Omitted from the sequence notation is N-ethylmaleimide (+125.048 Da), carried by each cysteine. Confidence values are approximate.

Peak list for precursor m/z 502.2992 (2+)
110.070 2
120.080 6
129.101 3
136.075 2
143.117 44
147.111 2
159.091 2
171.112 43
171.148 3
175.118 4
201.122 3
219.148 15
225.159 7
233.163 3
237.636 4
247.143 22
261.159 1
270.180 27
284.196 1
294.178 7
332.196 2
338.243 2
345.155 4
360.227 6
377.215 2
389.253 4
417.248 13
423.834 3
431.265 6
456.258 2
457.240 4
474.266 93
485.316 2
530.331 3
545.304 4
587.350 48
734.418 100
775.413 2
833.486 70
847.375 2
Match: AVVFLPTTR
Confidence in the match: almost certain
Close rivals: n/a
Modifications: none
Calculated monoisotopic mass: 1002.5862 Da
Share of listed intensity explained: 91%
Cleavages seen: 6 of 8
Neutral mass: 1002.584 Da
Order not fixed by the main ion series: A1-V2
Fragment annotation: 734.418 = y(6) | 474.266 = y(4) | 833.486 = y(7) | 587.350 = y(5) | 143.117 = a(2) | 171.112 = b(2) | 270.180 = b(3) | 247.143 = internal VF | 219.148 = internal VF-CO | 417.248 = b(4) | 294.178 = y(5)++ | 120.080 = imm. F | 360.227 = internal VFL | 389.253 = a(4) | 175.118 = y(1) | 237.636 = y(4)++ | 457.240 = y(4)-NH3 | 530.331 = b(5) | 233.163 = internal FL-CO | 456.258 = y(4)-H2O | 377.215 = y(3) | 261.159 = internal FL

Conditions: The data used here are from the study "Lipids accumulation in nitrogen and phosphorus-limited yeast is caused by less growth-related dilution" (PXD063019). The study's record names Yarrowia lipolytica and Rhodotorula toruloides. Sample conditions: strain: IFO0880; material: cells; method: label-free data-dependent acquisition, Orbitrap Fusion Lumos. Digestion of the proteins employed trypsin. Fragmentation used: HCD.